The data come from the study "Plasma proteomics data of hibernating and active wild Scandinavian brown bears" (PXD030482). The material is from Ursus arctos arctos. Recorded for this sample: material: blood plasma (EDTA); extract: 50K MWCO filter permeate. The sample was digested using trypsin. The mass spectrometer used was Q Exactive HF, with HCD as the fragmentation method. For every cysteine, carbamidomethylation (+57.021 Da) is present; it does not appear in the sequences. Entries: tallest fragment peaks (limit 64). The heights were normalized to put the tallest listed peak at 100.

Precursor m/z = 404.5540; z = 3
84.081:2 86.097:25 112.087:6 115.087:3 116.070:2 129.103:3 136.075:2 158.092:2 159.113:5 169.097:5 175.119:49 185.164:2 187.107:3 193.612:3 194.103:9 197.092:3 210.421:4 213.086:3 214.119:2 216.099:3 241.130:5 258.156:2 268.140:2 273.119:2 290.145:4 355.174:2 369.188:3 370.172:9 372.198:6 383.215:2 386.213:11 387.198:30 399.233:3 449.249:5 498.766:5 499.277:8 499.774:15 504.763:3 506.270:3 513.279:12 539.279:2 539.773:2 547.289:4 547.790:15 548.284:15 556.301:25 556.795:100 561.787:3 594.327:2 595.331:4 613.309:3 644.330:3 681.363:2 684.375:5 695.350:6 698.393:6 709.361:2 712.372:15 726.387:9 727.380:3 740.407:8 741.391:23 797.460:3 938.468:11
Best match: VNTRPSGIPDR
Confidence: 99%
Molecular formula: C50H86N18O17
Calculated monoisotopic mass: 1210.6418 Da
Precursor error: -1.4 ppm
Explained intensity: 67%
Backbone bonds with an ion: 9 of 10
Neutral mass: 1210.640 Da
Explained peaks: 175.119 (y1); 290.145 (y2); 387.198 (y3); 194.103 (y3++); 644.330 (y6); 741.391 (y7); 449.249 (y8++); 499.774 (y9++); 556.795 (y10++); 214.119 (b2); 712.372 (b7); 158.092 (y1-NH3); 273.119 (y2-NH3); 369.188 (y3-H2O); 370.172 (y3-NH3); 547.790 (y10-H2O++); 548.284 (y10-NH3++); 197.092 (b2-NH3); 695.350 (b7-NH3); 684.375 (a7); 213.086 (PD internal); 216.099 (NT internal); 258.156 (TR internal); 372.198 (NTR internal); 86.097 (imm L/I); 112.087 (imm R-NH3)